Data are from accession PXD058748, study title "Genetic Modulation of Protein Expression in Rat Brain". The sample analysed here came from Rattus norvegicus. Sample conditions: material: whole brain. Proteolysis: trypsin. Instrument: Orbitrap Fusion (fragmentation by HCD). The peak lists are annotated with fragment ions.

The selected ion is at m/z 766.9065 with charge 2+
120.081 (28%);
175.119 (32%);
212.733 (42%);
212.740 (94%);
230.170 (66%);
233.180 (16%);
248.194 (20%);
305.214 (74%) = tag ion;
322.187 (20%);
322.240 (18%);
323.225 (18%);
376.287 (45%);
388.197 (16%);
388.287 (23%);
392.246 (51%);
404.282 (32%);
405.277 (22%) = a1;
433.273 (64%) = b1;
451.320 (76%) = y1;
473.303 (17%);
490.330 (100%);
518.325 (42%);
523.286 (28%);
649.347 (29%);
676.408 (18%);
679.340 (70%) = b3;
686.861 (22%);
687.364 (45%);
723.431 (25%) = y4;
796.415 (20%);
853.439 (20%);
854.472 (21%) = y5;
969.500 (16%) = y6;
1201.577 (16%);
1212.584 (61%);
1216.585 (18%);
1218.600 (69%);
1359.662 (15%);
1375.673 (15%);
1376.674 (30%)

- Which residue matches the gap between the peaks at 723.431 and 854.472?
  Observed difference: 131.041. Matching residue: methionine (M). Residue mass: 131.040.

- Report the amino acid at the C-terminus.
  Lysine, written K.

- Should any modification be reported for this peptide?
  Yes: a TMTpro tag on the N-terminus and a TMTpro tag on K8.

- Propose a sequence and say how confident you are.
  (+304.21)-QMDMGSQK(+304.21) 95%

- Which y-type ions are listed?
  y1, y4, y5 and y6.